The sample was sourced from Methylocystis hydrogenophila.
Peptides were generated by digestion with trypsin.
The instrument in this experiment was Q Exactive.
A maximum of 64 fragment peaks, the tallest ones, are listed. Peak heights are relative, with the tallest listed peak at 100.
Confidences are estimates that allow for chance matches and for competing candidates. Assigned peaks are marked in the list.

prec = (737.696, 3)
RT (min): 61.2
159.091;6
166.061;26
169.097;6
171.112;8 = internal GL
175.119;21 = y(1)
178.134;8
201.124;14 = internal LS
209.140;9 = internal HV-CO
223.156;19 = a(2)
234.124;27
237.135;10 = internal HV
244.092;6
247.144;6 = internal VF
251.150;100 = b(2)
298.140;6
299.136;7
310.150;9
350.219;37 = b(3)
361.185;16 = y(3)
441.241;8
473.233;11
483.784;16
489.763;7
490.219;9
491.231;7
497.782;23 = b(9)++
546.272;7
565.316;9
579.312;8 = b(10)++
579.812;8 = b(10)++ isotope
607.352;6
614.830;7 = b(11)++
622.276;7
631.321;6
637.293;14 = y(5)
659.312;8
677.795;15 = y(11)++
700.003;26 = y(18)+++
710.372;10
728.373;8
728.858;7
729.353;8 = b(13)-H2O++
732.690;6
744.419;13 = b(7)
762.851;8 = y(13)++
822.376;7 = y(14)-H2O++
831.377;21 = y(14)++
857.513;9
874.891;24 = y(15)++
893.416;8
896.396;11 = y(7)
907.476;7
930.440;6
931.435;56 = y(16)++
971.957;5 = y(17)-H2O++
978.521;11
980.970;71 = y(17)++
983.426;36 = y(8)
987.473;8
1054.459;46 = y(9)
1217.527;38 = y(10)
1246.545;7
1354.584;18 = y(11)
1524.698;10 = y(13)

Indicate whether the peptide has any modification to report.
Yes; carbamidomethylation on C13.

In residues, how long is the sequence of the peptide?
19 residues in total.

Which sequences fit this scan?
LHVLSHGLHYASC[Carbamidomethyl]VFEGER
Match probability: 0.99